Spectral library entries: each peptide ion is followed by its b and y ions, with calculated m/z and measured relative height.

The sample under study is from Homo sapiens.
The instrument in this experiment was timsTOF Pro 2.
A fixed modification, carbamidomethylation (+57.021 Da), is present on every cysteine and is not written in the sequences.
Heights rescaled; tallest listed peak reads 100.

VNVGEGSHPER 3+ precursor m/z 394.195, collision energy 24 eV
* 401.214|65 y3
* 406.188|89 y7++
* 434.699|100 y8++
* 484.233|93 y9++
* 538.273|35 y4
* 625.305|79 y5
* 682.327|35 y6
* 811.369|42 y7
* 868.391|37 y8

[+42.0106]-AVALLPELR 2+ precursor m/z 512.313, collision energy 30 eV
* 284.160|81 b3
* 288.203|100 y2
* 397.245|71 b4
* 417.246|40 y3
* 627.382|52 y5

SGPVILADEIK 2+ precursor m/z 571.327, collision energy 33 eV
* 242.114|46 b3
* 260.197|16 y2
* 341.182|40 b4
* 389.239|19 y3
* 454.266|13 b5
* 504.266|21 y4
* 567.350|4 b6
* 575.304|71 y5
* 638.387|4 b7
* 688.388|100 y6
* 801.472|81 y7
* 900.540|16 y8
* 997.593|8 y9

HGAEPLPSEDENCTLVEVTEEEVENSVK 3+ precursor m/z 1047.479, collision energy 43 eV
* 333.213|34 y3
* 447.256|40 y4
* 576.299|69 y5
* 605.304|43 b6
* 675.367|97 y6
* 718.791|67 b13++
* 769.315|19 b14++
* 789.389|66 b8
* 804.410|100 y7
* 825.857|59 b15++
* 875.391|71 b16++
* 918.432|36 b9
* 933.452|97 y8
* 939.912|17 b17++
* 989.447|69 b18++
* 1033.458|67 b10
* 1062.495|19 y9
* 1163.543|19 y10
* 1497.661|47 b27++

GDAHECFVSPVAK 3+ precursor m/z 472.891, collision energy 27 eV
* 218.150|38 y2
* 244.093|17 b3
* 251.155|20 y5++
* 317.218|22 y3
* 381.152|85 b4
* 409.150|25 b7++
* 414.271|50 y4
* 501.303|100 y5
* 502.201|29 b9++
* 510.194|42 b5
* 587.290|19 y10++
* 600.372|44 y6
* 622.808|28 y11++
* 635.780|26 b12++
* 670.225|16 b6
* 747.440|36 y7
* 817.293|14 b7
* 916.362|35 b8

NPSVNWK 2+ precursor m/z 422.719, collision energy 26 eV
* 212.103|18 b2
* 299.135|19 b3
* 333.192|77 y2
* 398.203|33 b4
* 447.235|73 y3
* 512.246|10 b5
* 546.303|43 y4
* 633.336|100 y5
* 730.388|22 y6

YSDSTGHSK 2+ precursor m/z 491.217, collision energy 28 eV
* 251.103|100 b2
* 366.130|34 b3
* 371.204|86 y3
* 428.225|39 y4
* 529.273|36 y5
* 616.305|95 y6
* 731.332|97 y7
* 748.290|34 b7
* 818.364|89 y8